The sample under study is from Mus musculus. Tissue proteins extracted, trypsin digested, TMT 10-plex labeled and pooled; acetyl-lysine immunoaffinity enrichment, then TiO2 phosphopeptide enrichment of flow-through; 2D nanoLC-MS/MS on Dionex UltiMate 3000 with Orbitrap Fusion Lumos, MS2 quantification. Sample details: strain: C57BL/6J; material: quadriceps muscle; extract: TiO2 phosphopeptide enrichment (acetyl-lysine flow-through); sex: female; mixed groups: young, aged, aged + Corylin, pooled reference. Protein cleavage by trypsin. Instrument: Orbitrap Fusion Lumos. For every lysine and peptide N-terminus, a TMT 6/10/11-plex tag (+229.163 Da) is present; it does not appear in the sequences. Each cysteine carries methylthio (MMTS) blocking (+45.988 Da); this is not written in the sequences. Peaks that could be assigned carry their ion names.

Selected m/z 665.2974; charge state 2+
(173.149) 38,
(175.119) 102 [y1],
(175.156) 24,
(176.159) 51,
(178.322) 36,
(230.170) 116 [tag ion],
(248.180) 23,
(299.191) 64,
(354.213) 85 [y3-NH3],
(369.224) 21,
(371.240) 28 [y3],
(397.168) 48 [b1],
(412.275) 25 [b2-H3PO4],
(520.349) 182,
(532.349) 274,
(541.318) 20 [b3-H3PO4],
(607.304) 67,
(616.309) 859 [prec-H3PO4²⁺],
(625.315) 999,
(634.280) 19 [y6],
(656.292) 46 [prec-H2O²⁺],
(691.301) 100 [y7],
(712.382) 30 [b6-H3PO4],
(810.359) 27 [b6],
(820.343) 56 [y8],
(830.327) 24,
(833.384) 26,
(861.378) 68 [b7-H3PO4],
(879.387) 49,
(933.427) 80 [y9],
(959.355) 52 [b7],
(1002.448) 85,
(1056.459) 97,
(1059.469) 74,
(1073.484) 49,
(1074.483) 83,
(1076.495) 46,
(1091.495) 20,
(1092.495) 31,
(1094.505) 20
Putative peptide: S[Phospho]LEGGGCPVR
Probability: 0.99
Alternatives: none in contention
Molecular formula: C48[13C]4H90N14[15N]O19PS2
Calculated monoisotopic mass: 1328.5821 Da
Intensity explained: 42%
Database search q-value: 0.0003
Protein match: FH1/FH2 domain-containing protein 1 (Fhod1, Q6P9Q4)
Measured neutral mass: 1328.580 Da